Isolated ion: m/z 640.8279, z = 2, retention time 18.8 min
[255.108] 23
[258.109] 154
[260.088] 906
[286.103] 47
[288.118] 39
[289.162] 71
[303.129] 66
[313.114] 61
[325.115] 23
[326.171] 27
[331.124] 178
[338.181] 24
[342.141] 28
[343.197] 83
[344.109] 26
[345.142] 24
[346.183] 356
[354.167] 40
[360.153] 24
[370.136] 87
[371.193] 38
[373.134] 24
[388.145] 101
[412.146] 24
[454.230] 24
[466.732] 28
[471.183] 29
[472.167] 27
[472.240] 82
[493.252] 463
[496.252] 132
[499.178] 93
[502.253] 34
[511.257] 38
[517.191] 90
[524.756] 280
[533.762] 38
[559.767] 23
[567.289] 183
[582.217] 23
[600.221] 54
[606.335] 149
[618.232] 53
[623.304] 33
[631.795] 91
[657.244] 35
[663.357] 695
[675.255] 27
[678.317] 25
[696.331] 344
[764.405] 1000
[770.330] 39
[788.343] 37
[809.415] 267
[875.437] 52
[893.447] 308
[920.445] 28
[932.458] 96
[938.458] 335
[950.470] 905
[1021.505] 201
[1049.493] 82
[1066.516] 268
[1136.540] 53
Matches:
1. TLQEIEAGTYR, very high, 99%
Modified residues: none; Explained intensity: 26%; Cleavages seen: 7 of 10; Source protein: Uncharacterized protein (MXAN_0371, Q1DFC8); Order not shown by the fragments: T1-L2, G8-T9, Y10-R11
Labelled peaks: EAG internal 258.109 | b3-NH3 326.171 | y2 338.181 | b3 343.197 | LQE internal 371.193 | b4-H2O 454.230 | b4 472.240 | y4 496.252 | y9-H2O^2 524.756 | y9^2 533.762 | y5 567.289 | y6-H2O 678.317 | y6 696.331 | y7 809.415 | y8-H2O 920.445 | y8 938.458 | y9-NH3 1049.493 | y9 1066.516
Further peaks fit a co-eluting peptide: SGDAGETGLFGGGR/2 at m/z 640.80, with b3 260.088 | y3 289.162 | b4 331.124 | y4 346.183 | b5 388.145 | y5 493.252 | b6 517.191 | y6 606.335 | b7 618.232 | y7 663.357 | b8 675.255 | y8 764.405 | b9 788.343 | y9 893.447 | y10 950.470 | y11 1021.505 | y12 1136.540

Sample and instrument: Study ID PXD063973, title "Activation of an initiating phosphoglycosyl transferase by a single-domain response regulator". Sample organism: Myxococcus xanthus DK 1622. Recorded for this sample: strain: DK1622 background; material: cells. Digestion: trypsin. Tandem mass spectra were obtained on Orbitrap Exploris 480 by means of HCD fragmentation.